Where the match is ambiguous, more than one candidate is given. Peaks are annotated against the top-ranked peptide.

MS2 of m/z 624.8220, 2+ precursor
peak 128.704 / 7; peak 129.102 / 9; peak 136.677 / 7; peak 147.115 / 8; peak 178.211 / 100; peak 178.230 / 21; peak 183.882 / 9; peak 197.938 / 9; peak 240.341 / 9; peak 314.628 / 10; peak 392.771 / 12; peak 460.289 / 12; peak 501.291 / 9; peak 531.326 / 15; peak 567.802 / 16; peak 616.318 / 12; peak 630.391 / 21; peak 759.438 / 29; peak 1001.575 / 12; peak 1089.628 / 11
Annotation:
460.29	y4
501.29	y8^2+
531.33	y5
630.39	y6
759.44	y7
1001.58	y8
Top hit: C(cam)SK(gg)EVATAIR
Confidence: 0.99
PTMs: carbamidomethylation on C1 and a diglycine remnant of ubiquitin on K3 | Chemical formula: C50H89N17O18S | Calculated mass: 1247.6292 Da | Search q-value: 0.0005 | Species: Homo sapiens | Observed mass: 1247.629 Da | Order not fixed by the main ion series: C1-S2, T7-R10

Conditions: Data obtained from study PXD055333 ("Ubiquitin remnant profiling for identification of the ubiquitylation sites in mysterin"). Sample origin: Homo sapiens. The sample: strain: HEK293T; material: cells; genotype: mysterin RING finger mutant (H4014N) overexpression; extract: K-ε-GG ubiquitin remnant peptide enrichment. Digestion of the proteins employed trypsin. The spectra come from Orbitrap Fusion Lumos, and fragmentation was by HCD.